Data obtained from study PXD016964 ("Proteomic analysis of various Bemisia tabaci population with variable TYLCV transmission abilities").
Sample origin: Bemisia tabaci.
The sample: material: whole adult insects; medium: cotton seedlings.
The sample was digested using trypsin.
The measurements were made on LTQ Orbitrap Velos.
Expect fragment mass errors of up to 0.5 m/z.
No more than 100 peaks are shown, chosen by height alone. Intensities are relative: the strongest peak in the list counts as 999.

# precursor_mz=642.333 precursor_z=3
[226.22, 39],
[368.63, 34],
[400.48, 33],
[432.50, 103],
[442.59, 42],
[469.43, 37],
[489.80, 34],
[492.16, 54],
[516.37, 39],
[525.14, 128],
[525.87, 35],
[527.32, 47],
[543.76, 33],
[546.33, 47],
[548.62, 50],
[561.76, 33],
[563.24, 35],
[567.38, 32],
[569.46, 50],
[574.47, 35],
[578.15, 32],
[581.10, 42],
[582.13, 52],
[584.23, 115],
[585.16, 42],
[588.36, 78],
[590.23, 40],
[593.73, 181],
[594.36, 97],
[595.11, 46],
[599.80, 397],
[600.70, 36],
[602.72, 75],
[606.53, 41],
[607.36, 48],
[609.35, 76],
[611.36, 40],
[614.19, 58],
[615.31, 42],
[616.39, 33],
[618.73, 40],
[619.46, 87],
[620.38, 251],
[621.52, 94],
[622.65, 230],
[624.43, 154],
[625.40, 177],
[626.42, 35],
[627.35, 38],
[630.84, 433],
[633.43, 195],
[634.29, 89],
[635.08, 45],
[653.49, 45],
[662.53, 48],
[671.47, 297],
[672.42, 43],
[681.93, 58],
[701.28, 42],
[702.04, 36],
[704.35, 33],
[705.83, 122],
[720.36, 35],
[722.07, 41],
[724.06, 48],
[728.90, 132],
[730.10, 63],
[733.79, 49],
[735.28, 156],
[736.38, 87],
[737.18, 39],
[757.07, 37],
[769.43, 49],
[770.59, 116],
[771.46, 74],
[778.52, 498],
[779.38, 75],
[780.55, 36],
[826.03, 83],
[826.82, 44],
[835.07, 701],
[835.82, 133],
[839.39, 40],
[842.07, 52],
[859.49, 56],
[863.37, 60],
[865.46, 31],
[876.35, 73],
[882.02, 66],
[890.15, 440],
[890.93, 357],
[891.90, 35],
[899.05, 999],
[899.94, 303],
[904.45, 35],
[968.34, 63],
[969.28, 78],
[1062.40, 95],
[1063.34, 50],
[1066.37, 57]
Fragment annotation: 432.50 = y7^2; 525.14 = y9^2; 563.24 = y4; 584.23 = b5; 585.16 = b5 13C; 593.73 = b15^3 or y15-H2O^3; 599.80 = y15^3; 620.38 = y5; 621.52 = y5 13C; 671.47 = y11^2; 728.90 = y12^2; 735.28 = y6; 736.38 = y6 13C; 778.52 = y13^2; 826.03 = y14-H2O^2; 835.07 = y14^2; 863.37 = y7; 876.35 = b7; 890.15 = b15^2; 899.05 = y15^2; 1062.40 = b9; 1063.34 = b9 13C
Top candidate: KQIVDYEADKDGYRPK 0.99
Elemental formula: C85H133N23O28
Matched intensity: 48%
Bond coverage: 11 of 15
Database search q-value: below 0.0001